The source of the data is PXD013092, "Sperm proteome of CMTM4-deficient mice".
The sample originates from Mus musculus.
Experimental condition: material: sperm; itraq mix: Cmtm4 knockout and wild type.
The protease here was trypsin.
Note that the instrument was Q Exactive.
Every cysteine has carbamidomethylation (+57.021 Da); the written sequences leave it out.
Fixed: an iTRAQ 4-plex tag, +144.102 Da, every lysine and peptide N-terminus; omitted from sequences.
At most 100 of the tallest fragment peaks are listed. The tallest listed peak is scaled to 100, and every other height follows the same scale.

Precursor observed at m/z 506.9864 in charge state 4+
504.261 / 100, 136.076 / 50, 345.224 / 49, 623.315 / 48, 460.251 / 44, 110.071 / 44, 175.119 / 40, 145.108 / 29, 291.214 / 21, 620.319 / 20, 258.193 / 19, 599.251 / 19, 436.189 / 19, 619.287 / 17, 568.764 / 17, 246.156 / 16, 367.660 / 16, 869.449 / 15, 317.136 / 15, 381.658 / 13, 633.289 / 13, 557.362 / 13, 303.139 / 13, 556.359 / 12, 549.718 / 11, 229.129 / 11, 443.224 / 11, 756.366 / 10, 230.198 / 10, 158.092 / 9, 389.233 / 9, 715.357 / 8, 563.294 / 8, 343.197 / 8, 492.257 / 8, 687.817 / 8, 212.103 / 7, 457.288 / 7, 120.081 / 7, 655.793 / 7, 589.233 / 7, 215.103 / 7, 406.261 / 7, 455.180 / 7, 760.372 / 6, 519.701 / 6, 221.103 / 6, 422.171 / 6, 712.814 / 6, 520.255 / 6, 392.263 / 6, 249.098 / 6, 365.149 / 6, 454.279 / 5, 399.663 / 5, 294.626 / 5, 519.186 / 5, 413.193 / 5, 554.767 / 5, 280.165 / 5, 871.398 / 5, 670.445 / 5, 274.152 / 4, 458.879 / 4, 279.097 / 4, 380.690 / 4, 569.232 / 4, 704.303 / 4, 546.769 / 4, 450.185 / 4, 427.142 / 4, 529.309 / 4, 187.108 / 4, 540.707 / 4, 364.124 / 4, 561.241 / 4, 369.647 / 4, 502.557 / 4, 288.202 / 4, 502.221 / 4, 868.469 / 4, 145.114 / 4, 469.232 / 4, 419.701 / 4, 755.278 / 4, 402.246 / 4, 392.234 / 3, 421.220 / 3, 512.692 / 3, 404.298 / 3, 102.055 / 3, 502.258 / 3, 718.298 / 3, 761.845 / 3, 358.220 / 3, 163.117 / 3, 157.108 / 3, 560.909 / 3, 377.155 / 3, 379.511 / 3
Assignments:
* 175.119 = y1 +R
* 246.156 = y2 +A
* 345.224 = y3 +V
* 460.251 = y4 +D
* 623.315 = y5 +Y
* 760.372 = y6 +H
* 380.690 = y6++
* 549.718 = y9++ +GNE[Cation:Ca]
* 599.251 = y10++ +V
* 655.793 = y11++ +I
* 712.814 = y12++ +N
* 258.193 = b1 +I
* 389.233 = b2 +M
* 504.261 = b3 +D
* 715.357 = b5 +PN
* 157.108 = y1-H2O
* 158.092 = y1-NH3
* 229.129 = y2-NH3
* 443.224 = y4-NH3
* 455.180 = y7-H2O++
* 512.692 = y8-NH3++
* 540.707 = y9-H2O++
* 704.303 = y12-NH3++
* 230.198 = a1
* 187.108 = DV-CO internal
* 212.103 = PN internal
* 215.103 = DV internal
* 279.097 = YD internal
* 110.071 = Imm-H
* 136.076 = Imm-Y
* 145.108 = intact tag
Match: IMDPNIVGNEHYDVAR plus a calcium ion in place of two protons (+37.947 Da), site not determined - strong, 90%
Protein: ATP synthase F(1) complex catalytic subunit beta, mitochondrial (Atp5f1b, P56480)
Species: Mus musculus
Neutral mass: 2023.916 Da